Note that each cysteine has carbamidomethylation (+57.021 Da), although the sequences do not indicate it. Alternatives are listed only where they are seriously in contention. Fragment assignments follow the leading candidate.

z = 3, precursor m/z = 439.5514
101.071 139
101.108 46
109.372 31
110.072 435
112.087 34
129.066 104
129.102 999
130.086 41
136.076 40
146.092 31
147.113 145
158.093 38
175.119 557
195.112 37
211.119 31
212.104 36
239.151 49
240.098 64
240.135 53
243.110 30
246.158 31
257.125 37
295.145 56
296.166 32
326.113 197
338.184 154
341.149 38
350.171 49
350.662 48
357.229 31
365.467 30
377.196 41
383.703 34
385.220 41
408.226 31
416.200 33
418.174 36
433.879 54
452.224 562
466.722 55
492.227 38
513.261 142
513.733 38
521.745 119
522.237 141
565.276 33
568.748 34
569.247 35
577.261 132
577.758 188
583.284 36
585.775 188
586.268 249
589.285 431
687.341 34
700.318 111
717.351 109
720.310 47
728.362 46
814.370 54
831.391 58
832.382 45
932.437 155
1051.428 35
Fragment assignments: Imm-Q (101.071), a1 (101.108), Imm-H (110.072), Imm-R-NH3 (112.087), Imm-Y (136.076), y1-NH3 (158.093), y1 (175.119), b2-H2O (239.151), b2-NH3 (240.135), internal NQ (243.110), internal QQ (257.125), y4++ (295.145), y2 (338.184), y5-NH3++ (350.662), a3 (357.229), b3 (385.220), y6++ (416.200), precursor-NH3+++ (433.879), y3 (452.224), y7++ (466.722), y8-H2O++ (521.745), y8-NH3++ (522.237), b5-NH3 (583.284), y9-H2O++ (585.775), y9-NH3++ (586.268), y4 (589.285), y5-NH3 (700.318), y5 (717.351), b6 (728.362), y6-NH3 (814.370), y6 (831.391), y7 (932.437)
Best match: KQQTNQHNYR
How sure: near certain, 99%
Mods: none; Intensity explained: 60%; Backbone bonds with an ion: 7 of 9; Source protein: PH-interacting protein (PHIP, Q8WWQ0); Position in protein: 788-797; Species: Homo sapiens; Measured neutral mass: 1315.632 Da

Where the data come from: This sample is of Homo sapiens origin. The sample: material: cell line; strain: PEO1. The peptides result from digestion with trypsin. Fragmentation method: HCD.